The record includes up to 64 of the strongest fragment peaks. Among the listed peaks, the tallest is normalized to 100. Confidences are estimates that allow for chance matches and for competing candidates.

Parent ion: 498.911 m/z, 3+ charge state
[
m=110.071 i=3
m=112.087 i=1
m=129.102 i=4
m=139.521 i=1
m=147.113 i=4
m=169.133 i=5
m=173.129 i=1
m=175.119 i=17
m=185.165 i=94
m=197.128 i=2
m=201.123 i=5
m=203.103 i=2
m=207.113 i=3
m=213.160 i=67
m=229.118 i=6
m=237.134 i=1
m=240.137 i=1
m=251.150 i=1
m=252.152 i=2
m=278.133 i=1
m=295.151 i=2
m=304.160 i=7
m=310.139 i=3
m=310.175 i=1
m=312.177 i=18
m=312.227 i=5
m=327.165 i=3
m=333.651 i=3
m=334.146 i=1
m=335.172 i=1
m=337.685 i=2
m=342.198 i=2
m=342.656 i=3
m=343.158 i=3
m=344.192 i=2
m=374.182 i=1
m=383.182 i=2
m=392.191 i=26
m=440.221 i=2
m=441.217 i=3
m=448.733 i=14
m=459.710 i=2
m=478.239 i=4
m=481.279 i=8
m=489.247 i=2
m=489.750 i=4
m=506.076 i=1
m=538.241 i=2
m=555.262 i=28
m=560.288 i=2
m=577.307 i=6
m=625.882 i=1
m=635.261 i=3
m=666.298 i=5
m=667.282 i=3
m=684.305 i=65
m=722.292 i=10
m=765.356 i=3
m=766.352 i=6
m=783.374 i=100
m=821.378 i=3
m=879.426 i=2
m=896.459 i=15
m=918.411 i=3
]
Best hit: KPDHVPVSSEDER (confidence 90%)
PTMs: none
Formula: C62H99N19O24
Calculated mass: 1493.7110 Da
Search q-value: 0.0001
Stretches of unproven order: K1-H4, S9-D11
Ion assignments:
[
m=110.071 i=3 <immonium H>
m=112.087 i=1 <immonium R-NH3>
m=129.102 i=4 <n/a>
m=139.521 i=1 <n/a>
m=147.113 i=4 <n/a>
m=169.133 i=5 <n/a>
m=173.129 i=1 <n/a>
m=175.119 i=17 <y1>
m=185.165 i=94 <n/a>
m=197.128 i=2 <n/a>
m=201.123 i=5 <n/a>
m=203.103 i=2 <n/a>
m=207.113 i=3 <n/a>
m=213.160 i=67 <n/a>
m=229.118 i=6 <n/a>
m=237.134 i=1 <n/a>
m=240.137 i=1 <n/a>
m=251.150 i=1 <n/a>
m=252.152 i=2 <n/a>
m=278.133 i=1 <n/a>
m=295.151 i=2 <n/a>
m=304.160 i=7 <y2>
m=310.139 i=3 <n/a>
m=310.175 i=1 <n/a>
m=312.177 i=18 <n/a>
m=312.227 i=5 <n/a>
m=327.165 i=3 <n/a>
m=333.651 i=3 <n/a>
m=334.146 i=1 <n/a>
m=335.172 i=1 <n/a>
m=337.685 i=2 <b6^2>
m=342.198 i=2 <n/a>
m=342.656 i=3 <n/a>
m=343.158 i=3 <n/a>
m=344.192 i=2 <n/a>
m=374.182 i=1 <n/a>
m=383.182 i=2 <n/a>
m=392.191 i=26 <n/a>
m=440.221 i=2 <n/a>
m=441.217 i=3 <n/a>
m=448.733 i=14 <n/a>
m=459.710 i=2 <y8^2>
m=478.239 i=4 <b4>
m=481.279 i=8 <n/a>
m=489.247 i=2 <n/a>
m=489.750 i=4 <n/a>
m=506.076 i=1 <n/a>
m=538.241 i=2 <n/a>
m=555.262 i=28 <n/a>
m=560.288 i=2 <n/a>
m=577.307 i=6 <b5>
m=625.882 i=1 <n/a>
m=635.261 i=3 <y5>
m=666.298 i=5 <n/a>
m=667.282 i=3 <n/a>
m=684.305 i=65 <n/a>
m=722.292 i=10 <y6>
m=765.356 i=3 <n/a>
m=766.352 i=6 <n/a>
m=783.374 i=100 <n/a>
m=821.378 i=3 <n/a>
m=879.426 i=2 <n/a>
m=896.459 i=15 <n/a>
m=918.411 i=3 <y8>
]

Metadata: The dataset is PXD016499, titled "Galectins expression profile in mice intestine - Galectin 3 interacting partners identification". Organism: Mus musculus. Conditions of this sample: strain: C57BL/6; material: jejunum enterocytes. The protein sample was treated with trypsin for digestion. Precursor fragmentation: HCD.